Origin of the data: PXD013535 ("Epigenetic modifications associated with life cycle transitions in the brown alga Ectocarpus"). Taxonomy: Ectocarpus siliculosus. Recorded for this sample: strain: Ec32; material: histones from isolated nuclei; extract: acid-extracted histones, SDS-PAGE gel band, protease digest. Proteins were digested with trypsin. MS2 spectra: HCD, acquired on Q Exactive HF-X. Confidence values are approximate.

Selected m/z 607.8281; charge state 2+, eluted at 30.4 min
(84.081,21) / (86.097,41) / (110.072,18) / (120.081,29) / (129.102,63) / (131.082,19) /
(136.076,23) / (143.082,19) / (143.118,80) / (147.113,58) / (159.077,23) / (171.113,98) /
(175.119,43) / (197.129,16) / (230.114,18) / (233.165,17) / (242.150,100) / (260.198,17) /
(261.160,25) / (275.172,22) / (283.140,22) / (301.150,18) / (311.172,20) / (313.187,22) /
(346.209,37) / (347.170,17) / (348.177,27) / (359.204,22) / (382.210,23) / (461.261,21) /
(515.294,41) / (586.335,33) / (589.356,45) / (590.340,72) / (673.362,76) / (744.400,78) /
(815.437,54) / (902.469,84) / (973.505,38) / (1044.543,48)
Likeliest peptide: AVAASAASAGVSPR
ID confidence: confident
PTMs: none | Elemental formula: C50H87N17O18 | Precursor mass error: +0.1 ppm | Share of listed intensity explained: 61% | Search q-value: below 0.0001 | Protein's organism: Ectocarpus siliculosus | Measured neutral mass: 1213.642 Da | Order not fixed by the main ion series: A1-V2, G10-V11, S12-P13
Peak annotations: 175.12: y1; 359.20: y3; 515.29: y5; 586.34: y6; 673.36: y7; 744.40: y8; 815.44: y9; 902.47: y10; 973.51: y11; 1044.54: y12; 171.11: b2; 242.15: b3; 313.19: b4; 382.21: b5-H2O; 143.12: a2; 131.08: int(AS-CO); 143.08: int(AA); 159.08: int(AS); 230.11: int(AAS); 301.15: int(AASA)